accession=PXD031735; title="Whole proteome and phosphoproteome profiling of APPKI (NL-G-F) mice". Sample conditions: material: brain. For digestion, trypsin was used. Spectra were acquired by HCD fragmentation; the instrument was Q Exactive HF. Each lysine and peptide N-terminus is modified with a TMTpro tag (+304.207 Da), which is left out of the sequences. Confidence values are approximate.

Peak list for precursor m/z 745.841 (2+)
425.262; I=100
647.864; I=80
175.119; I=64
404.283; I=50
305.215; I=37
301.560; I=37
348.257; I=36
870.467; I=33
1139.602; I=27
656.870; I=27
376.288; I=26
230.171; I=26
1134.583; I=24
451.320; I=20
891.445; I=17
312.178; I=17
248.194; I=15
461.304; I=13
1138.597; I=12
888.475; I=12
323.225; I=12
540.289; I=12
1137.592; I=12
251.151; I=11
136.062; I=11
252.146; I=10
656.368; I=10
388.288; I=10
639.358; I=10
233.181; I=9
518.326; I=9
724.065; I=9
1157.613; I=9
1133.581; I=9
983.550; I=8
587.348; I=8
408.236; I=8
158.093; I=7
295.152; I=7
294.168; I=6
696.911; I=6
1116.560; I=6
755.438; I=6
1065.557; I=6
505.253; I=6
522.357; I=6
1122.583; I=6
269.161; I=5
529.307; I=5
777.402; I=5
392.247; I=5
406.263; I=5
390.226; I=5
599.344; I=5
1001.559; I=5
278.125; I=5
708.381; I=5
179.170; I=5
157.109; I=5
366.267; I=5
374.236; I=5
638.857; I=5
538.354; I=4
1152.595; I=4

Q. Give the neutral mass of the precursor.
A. Computed: 1489.667 Da. Method: (m/z − 1.00728) × 2.

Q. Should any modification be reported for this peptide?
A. Yes, it carries phosphorylation on S4 and phosphorylation on S5.

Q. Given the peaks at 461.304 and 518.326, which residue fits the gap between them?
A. Taking the difference yields 57.022, in agreement with glycine (G), residue mass 57.021.

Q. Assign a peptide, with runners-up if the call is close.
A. VGGS(ph)S(ph)VDLHR
Certainty: very strong

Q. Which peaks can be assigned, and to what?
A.
175.12 y1
312.18 y2
425.26 y3
540.29 y4
639.36 y5
404.28 b1
461.30 b2
518.33 b3
157.11 y1-H2O
158.09 y1-NH3
294.17 y2-H2O
295.15 y2-NH3
408.24 y3-NH3
708.38 y6-H3PO4
587.35 b4-H3PO4
376.29 a1
305.22 whole tag

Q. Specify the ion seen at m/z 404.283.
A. m/z 404.283 is b1: the first residue (V), charge 1+.